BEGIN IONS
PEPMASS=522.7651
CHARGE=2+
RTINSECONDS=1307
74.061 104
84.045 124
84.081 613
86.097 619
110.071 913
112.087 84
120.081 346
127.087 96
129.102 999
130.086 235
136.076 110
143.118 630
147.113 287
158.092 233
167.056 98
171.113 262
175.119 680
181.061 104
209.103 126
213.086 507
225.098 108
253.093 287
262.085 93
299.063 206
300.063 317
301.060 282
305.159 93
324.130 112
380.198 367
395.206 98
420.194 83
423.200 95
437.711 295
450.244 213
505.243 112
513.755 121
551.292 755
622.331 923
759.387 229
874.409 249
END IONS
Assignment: AVDHATAFGR, almost certain
Modifications: none
Chemical formula: C45H69N15O14
Precursor mass error: +0.8 ppm
Explained intensity: 59%
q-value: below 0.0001
From protein: VOC domain-containing protein (DPMN_010722, A0A9D4RZC1)
Location: 188-197
Species: Dreissena polymorpha
Labelled peaks:
622.331,y6
110.071,Imm-H
551.292,y5
175.119,y1
143.118,a2
380.198,y7^2
120.081,Imm-F
437.711,y8^2
253.093,internal DH
171.113,b2
874.409,y8
158.092,y1-NH3
759.387,y7
450.244,y4
209.103,internal HA
513.755,precursor-H2O^2
324.130,internal DHA
225.098,internal DH-CO
74.061,Imm-T
395.206,a4
423.200,b4
112.087,Imm-R-NH3

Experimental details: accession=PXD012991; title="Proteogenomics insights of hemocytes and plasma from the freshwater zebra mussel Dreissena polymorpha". In terms of species, the sample is from Dreissena polymorpha. enzyme=trypsin. Run on Q Exactive.